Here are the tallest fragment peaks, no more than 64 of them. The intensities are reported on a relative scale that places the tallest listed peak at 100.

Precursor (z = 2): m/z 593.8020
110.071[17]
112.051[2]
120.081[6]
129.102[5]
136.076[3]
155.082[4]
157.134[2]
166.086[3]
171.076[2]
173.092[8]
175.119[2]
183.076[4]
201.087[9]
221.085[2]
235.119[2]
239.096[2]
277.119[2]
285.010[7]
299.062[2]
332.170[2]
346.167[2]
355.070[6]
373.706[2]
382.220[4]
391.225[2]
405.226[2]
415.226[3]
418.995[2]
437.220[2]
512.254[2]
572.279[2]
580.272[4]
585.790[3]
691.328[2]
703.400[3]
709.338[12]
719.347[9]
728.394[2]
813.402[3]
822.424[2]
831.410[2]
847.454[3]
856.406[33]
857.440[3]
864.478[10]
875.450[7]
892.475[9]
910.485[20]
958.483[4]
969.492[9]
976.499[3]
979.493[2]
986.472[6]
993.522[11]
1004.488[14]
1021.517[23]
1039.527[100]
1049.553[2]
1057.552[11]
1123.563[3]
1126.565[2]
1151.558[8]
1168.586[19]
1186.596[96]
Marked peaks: 166.086 y1 | 580.272 y4 | 437.220 y6^2 | 1057.552 y8 | 201.087 b2 | 382.220 b6^2 | 892.475 b7 | 1021.517 b8 | 277.119 y2-H2O | 719.347 y5-NH3 | 856.406 y6-NH3 | 969.492 y7-NH3 | 183.076 b2-H2O | 373.706 b6-NH3^2 | 875.450 b7-NH3 | 1004.488 b8-NH3 | 173.092 a2 | 864.478 a7 | 993.522 a8 | 1186.596 precursor | 110.071 imm(H) | 120.081 imm(F)
Hits: {"EAIHRREEF": 0.99}
Molecular formula: C51H79N17O16; Error: +0.3 ppm; Bond coverage: 7 of 8; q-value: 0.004; Taxon: Homo sapiens; Measured neutral mass: 1185.589 Da

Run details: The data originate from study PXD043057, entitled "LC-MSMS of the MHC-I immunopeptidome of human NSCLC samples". Species of origin: Homo sapiens. Protease digestion: not performed. The experiment used orbitrap as its mass spectrometer.